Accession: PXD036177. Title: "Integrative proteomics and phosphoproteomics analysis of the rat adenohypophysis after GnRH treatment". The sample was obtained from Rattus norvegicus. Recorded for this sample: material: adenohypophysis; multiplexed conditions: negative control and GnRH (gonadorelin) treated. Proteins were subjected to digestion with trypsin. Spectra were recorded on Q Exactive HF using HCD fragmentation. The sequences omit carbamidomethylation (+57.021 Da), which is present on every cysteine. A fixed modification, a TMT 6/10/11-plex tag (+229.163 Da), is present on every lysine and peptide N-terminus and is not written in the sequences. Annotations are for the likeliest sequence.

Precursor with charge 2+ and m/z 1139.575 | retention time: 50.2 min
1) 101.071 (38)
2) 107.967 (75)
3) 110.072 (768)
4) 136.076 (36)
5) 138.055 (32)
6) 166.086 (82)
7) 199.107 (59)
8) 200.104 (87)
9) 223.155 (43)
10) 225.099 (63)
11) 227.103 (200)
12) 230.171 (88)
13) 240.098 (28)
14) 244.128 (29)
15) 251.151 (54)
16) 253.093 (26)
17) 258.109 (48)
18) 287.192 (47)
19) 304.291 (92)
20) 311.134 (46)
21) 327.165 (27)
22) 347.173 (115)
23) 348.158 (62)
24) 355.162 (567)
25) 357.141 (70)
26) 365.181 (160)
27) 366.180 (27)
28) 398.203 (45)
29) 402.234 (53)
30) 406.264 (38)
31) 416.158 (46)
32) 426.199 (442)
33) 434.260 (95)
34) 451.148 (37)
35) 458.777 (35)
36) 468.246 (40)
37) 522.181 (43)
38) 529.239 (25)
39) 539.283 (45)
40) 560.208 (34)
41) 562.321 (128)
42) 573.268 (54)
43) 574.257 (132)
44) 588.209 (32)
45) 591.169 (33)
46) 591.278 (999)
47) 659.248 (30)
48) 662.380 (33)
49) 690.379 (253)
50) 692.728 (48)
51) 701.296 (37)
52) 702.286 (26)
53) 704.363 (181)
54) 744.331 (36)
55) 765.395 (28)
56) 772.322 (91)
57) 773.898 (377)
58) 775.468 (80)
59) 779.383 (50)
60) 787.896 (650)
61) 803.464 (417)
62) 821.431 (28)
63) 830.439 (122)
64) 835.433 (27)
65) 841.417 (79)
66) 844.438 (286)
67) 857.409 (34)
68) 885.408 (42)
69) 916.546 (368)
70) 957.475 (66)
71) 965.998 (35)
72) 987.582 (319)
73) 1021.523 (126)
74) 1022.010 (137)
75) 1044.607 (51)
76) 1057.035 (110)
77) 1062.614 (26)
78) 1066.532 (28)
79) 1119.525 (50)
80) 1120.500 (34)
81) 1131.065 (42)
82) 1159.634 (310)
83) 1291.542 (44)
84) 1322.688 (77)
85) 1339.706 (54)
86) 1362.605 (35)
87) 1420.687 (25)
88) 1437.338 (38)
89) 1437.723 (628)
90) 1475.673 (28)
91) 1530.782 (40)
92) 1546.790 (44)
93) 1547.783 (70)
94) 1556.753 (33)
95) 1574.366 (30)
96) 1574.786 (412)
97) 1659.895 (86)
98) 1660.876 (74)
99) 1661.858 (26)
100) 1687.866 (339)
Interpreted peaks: 166.086 = y1 +F, 365.181 = y3 +QA, 591.278 = y5 +PE, 704.363 = y6 +L, 841.417 = y7 +H, 1119.525 = y9 +YD, 1362.605 = y12 +AGD, 1475.673 = y13 +L, 287.192 = b1 +G, 434.260 = b2 +F, 562.321 = b3 +Q, 690.379 = b4 +Q, 803.464 = b5 +I, 916.546 = b6 +L, 987.582 = b7 +A, 1044.607 = b8 +G, 1159.634 = b9 +D, 1322.688 = b10 +Y, 1437.723 = b11 +D, 1574.786 = b12 +H, 787.896 = b12^2, 1687.866 = b13 +L, 844.438 = b13^2, 957.475 = b15^2 +PE, 1021.523 = b16^2 +Q, 1057.035 = b17^2 +A, 347.173 = y3-H2O, 348.158 = y3-NH3, 573.268 = y5-H2O, 574.257 = y5-NH3, 1420.687 = b11-NH3, 779.383 = b12-NH3^2, 835.433 = b13-H2O^2, 406.264 = a2, 662.380 = a4, 775.468 = a5, 1546.790 = a12, 1131.065 = parent-NH3^2, 199.107 = internal PE-CO, 200.104 = internal QA, 223.155 = internal HL-CO, 225.099 = internal DH-CO, 227.103 = internal PE, 240.098 = internal EQ-H2O, 251.151 = internal HL, 253.093 = internal DH, 258.109 = internal EQ, 355.162 = internal PEQ, 366.180 = internal DHL, 416.158 = internal YDH, 426.199 = internal PEQA, 451.148 = internal GDYD, 468.246 = internal LPEQ, 529.239 = internal YDHL, 101.071 = imm Q, 110.072 = imm H, 136.076 = imm Y, 230.171 = tag ion, 1547.783 = a12 iso1
Interpretation: GFQQILAGDYDHLPEQAF
Confidence in the match: very strong, 99%
PTMs: only the fixed ones | Formula: C102[13C]4H153N24[15N]O31 | Share of listed intensity explained: 81% | Cleavages seen: 16 of 17 | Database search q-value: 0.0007 | Specificity: one end was not made by the enzyme | Order taken from the database: P14-E15